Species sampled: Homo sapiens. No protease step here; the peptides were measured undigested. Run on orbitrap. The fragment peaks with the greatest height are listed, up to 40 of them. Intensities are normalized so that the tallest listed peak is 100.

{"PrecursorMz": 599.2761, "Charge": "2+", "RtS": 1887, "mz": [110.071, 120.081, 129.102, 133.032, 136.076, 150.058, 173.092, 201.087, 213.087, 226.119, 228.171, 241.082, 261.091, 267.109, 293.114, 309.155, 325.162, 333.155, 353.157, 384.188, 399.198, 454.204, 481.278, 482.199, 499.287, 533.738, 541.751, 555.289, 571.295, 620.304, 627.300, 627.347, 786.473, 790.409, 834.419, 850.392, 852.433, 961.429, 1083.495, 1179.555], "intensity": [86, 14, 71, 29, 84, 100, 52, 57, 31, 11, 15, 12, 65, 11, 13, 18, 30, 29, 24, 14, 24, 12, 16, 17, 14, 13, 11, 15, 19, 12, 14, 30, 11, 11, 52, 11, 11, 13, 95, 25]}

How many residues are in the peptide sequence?
Residue count: 10.

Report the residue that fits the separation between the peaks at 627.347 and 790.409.
The match is tyrosine (Y): gap 163.062, residue mass 163.063.

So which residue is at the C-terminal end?
Methionine [M].

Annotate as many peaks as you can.
136.076 -> Imm-Y, 150.058 -> y1, 173.092 -> a2, 201.087 -> b2, 261.091 -> y2-H2O, 481.278 -> b5-H2O, 499.287 -> b5, 627.347 -> b6, 790.409 -> b7

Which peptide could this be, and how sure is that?
#1 AEVKAQYEEM 0.99

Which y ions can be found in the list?
y1.

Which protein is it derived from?
Keratin, type II cytoskeletal 7 (KRT7, P08729), residues 262 to 271.

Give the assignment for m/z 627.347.
That's b6 at m/z 627.347, in other words the first 6 residues (AEVKAQ), charge 1+.

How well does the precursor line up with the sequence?
Error in ppm: -0.6 (calculated m/z 599.2764).